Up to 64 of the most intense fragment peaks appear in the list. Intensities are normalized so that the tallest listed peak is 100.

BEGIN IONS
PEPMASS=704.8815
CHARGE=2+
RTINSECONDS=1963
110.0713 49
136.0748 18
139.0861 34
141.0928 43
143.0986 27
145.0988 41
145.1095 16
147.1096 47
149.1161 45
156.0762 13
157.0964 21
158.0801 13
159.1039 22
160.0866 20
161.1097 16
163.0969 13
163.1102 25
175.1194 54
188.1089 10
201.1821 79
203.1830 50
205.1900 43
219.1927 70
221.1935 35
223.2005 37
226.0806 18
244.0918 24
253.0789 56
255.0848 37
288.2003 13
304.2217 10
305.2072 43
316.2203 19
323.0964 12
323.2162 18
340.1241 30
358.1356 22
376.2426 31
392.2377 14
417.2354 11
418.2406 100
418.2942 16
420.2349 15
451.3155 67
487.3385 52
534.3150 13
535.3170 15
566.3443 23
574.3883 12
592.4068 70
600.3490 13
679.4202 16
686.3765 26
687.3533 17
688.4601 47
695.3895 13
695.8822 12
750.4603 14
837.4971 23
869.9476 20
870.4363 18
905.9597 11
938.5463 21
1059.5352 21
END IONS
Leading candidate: ENNLTSALDK(itraq8), 0.90
PTMs: an iTRAQ 8-plex tag on K10 | Mass error: -2.0 ppm | Share of listed intensity explained: 15% | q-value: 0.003 | From protein: Putative obg-like ATPase 1 isoform X5 (C7M84_013801, A0A423SV48) | Location: 202-211 | Order not fixed by the main ion series: E1-N2
Fragment assignments:
* 451.3155 = y1
* 566.3443 = y2
* 679.4202 = y3
* 750.4603 = y4
* 837.4971 = y5
* 938.5463 = y6
* 244.0918 = b2
* 358.1356 = b3
* 226.0806 = b2-H2O
* 340.1241 = b3-H2O
* 695.8822 = p-H2O++

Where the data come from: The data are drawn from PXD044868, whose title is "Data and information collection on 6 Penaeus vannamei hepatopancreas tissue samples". Taxonomy: Penaeus vannamei. Conditions of this sample: material: hepatopancreas; treatment: white spot syndrome virus infection; time: 12 h post infection. Proteins were proteolysed with trypsin. Run on Q Exactive HF.